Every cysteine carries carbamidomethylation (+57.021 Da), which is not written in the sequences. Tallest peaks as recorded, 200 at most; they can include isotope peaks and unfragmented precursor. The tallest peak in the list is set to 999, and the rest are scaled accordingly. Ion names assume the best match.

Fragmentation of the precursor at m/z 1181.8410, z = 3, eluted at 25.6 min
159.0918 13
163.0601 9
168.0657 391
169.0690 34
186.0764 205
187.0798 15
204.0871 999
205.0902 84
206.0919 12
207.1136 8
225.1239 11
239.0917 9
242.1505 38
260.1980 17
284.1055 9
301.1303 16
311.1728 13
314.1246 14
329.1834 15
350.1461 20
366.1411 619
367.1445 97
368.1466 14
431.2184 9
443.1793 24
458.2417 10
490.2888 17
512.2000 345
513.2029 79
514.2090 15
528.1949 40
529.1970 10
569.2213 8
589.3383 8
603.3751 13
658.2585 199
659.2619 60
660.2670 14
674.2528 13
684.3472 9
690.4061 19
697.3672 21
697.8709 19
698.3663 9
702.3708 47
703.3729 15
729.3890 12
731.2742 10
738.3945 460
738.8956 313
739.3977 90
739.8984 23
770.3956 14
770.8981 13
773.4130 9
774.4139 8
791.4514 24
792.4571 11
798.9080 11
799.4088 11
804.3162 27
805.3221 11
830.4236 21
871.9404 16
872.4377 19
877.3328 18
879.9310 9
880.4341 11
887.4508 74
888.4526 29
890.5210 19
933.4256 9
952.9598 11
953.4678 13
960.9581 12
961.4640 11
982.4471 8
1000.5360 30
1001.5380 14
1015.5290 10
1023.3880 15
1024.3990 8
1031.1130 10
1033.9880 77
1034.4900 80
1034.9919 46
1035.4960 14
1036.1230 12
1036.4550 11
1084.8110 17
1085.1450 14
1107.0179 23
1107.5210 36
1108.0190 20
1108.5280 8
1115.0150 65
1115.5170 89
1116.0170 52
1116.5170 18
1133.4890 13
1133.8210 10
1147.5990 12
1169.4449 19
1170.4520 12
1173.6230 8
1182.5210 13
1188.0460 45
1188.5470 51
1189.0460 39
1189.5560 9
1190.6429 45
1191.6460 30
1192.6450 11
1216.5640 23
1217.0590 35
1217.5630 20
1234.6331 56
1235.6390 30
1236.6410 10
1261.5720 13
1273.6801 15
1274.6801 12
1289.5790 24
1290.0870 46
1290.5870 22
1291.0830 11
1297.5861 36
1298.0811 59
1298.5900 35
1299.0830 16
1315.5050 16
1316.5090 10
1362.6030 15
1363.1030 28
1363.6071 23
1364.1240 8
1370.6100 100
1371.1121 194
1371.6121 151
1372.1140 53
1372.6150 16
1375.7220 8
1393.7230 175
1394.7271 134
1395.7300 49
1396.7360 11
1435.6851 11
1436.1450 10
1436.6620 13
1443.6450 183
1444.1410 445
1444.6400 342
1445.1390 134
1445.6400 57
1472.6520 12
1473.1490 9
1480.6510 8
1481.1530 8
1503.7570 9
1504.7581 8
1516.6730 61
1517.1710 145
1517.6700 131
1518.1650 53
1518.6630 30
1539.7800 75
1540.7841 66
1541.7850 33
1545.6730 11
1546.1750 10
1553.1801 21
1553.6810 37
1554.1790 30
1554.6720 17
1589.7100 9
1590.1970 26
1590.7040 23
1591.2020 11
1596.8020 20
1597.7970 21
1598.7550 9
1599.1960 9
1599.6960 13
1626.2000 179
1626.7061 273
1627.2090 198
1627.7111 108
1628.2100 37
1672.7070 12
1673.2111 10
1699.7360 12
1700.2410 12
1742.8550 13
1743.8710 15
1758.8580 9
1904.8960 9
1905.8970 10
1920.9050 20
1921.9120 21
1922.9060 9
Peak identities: 159.0918: Imm-W, 168.0657: HexNAc-2H2O oxonium, 169.0690: HexNAc-2H2O oxonium 13C, 186.0764: HexNAc-H2O oxonium, 187.0798: HexNAc-H2O oxonium 13C, 204.0871: HexNAc oxonium, 205.0902: HexNAc oxonium 13C, 206.0919: HexNAc oxonium 13C2, 260.1980: y2, 301.1303: b2, 366.1411: HexHexNAc oxonium, 367.1445: HexHexNAc oxonium 13C, 368.1466: HexHexNAc oxonium 13C2, 431.2184: internal-TSLE, 490.2888: y4, 528.1949: Hex2HexNAc oxonium, 529.1970: Hex2HexNAc oxonium 13C, 603.3751: y5, 690.4061: y6, 697.3672: Y1^2, 697.8709: Y1^2 13C, 698.3663: Y1^2 13C2, 791.4514: y7, 792.4571: y7 13C, 798.9080: Y2^2, 799.4088: Y2^2 13C, 890.5210: y8, 960.9581: Y4^2, 961.4640: Y4^2 13C, 1190.6429: Y0, 1191.6460: Y0 13C, 1192.6450: Y0 13C2, 1393.7230: Y1, 1394.7271: Y1 13C, 1395.7300: Y1 13C2, 1396.7360: Y1 13C3, 1596.8020: Y2, 1597.7970: Y2 13C, 1920.9050: Y4, 1921.9120: Y4 13C, 1922.9060: Y4 13C2
Suggested sequence: WNVTSLETLK carrying about 2353 Da of N-glycan of unsettled composition
Confidence: very likely

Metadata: The sample material stems from Homo sapiens. The proteins had been digested by trypsin. These spectra were measured on Orbitrap Fusion.